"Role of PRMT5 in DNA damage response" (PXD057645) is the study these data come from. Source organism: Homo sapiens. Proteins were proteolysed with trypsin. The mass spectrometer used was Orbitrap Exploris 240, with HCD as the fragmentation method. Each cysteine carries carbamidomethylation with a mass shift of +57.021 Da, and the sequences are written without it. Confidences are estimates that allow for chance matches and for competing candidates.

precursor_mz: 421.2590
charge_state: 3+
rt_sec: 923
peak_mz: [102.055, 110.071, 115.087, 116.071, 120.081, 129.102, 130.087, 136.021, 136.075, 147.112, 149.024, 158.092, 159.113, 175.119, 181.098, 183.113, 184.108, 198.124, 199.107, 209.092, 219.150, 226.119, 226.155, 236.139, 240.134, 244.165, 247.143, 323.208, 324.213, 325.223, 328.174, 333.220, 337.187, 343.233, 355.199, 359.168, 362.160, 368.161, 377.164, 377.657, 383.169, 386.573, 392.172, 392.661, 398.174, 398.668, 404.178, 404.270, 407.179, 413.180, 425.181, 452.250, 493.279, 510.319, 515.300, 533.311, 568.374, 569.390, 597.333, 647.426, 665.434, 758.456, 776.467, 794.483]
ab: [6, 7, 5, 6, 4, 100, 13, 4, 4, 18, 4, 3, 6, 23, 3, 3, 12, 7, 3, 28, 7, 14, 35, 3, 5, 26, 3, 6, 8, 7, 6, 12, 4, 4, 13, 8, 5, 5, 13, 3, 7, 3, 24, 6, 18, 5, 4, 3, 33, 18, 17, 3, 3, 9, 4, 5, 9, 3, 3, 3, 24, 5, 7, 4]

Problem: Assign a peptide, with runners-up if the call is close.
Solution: NKPKEPPKVPK
Confidence in the match: high
Alternatives: none

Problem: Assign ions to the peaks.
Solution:
| m/z | ion |
|---|---|
| 102.055 | imm. E |
| 129.102 | y(1)-H2O |
| 130.087 | y(1)-NH3 |
| 147.112 | y(1) |
| 226.119 | b(2)-NH3 |
| 226.155 | y(2)-H2O |
| 244.165 | y(2) |
| 323.208 | int. PPK |
| 325.223 | y(3)-H2O |
| 333.220 | y(6)++ |
| 337.187 | int. PKE-H2O |
| 343.233 | y(3) |
| 355.199 | int. PKE |
| 452.250 | int. PKEP |
| 510.319 | y(9)++ |
| 597.333 | b(5) |
| 665.434 | y(6) |
| 776.467 | y(7)-H2O |
| 794.483 | y(7) |

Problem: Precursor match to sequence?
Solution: That is an error of -0.2 ppm, since the calculated m/z is 421.2591.

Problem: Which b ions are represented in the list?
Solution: b5.